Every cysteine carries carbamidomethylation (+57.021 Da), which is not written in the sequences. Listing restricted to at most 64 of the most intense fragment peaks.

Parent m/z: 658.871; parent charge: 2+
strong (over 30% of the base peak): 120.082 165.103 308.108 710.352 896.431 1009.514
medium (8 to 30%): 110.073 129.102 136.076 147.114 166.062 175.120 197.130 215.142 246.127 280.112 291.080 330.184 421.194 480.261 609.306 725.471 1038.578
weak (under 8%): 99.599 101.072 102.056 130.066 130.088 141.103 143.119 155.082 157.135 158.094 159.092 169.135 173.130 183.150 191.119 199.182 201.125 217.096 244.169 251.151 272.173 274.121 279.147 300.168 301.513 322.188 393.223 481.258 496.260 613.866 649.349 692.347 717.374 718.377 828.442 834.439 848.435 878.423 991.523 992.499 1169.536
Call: unknown
Observed mass: 1315.727 Da

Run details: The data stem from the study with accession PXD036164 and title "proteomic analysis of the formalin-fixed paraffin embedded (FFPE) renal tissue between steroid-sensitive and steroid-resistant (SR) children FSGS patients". Species of origin: Homo sapiens. FFPE sections deparaffinized (xylene, ethanol series), lysed/reduced/alkylated at 99°C, trypsin digested, C18 desalted; EASY-nLC 1200 C18 75 min gradient on Q Exactive HF-X, DDA, HCD. Sample details: material: kidney biopsy, formalin-fixed paraffin-embedded; clinical group: focal segmental glomerulosclerosis (children). Digest: trypsin. Ion dissociation was performed by HCD.